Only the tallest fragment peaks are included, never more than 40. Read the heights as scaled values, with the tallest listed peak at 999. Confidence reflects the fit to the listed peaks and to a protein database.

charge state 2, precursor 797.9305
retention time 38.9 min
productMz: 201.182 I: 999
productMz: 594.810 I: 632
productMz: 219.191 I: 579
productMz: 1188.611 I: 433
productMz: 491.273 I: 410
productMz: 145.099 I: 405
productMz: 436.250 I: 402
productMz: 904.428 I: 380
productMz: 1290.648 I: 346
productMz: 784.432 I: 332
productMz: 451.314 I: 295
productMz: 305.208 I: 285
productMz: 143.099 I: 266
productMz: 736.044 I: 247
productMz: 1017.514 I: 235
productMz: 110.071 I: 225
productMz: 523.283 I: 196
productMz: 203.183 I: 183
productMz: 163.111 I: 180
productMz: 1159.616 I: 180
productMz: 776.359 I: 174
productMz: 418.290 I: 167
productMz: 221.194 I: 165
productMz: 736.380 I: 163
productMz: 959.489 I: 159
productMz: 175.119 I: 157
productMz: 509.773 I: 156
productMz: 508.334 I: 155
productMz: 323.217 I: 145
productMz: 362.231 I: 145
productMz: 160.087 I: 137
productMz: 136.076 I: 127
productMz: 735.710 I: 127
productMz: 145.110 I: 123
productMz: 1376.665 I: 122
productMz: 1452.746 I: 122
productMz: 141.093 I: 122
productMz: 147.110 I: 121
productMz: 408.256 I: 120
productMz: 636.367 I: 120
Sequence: (itraq8)-MSLGSC(cam)FGK(itraq8)
Probability: 99%
Mods: an iTRAQ 8-plex tag on the N-terminus, carbamidomethylation on C6 and an iTRAQ 8-plex tag on K9 | Theoretical neutral mass: 1593.8468 Da | Precursor error: -0.2 ppm | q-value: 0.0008 | Order taken from the database: G4-F7
Interpreted peaks: 451.314 -> y1 +K(itraq8), 508.334 -> y2 +G, 959.489 -> y6, 1159.616 -> y8 +SL, 436.250 -> b1 +(itraq8)-M, 523.283 -> b2 +S, 636.367 -> b3 +L, 408.256 -> a1, 305.208 -> tag ion

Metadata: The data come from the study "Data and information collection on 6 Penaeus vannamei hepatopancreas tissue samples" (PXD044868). Sample organism: Penaeus vannamei. The sample: material: hepatopancreas; treatment: white spot syndrome virus infection; time: 12 h post infection. Cleavage enzyme: trypsin. Which instrument? Q Exactive HF.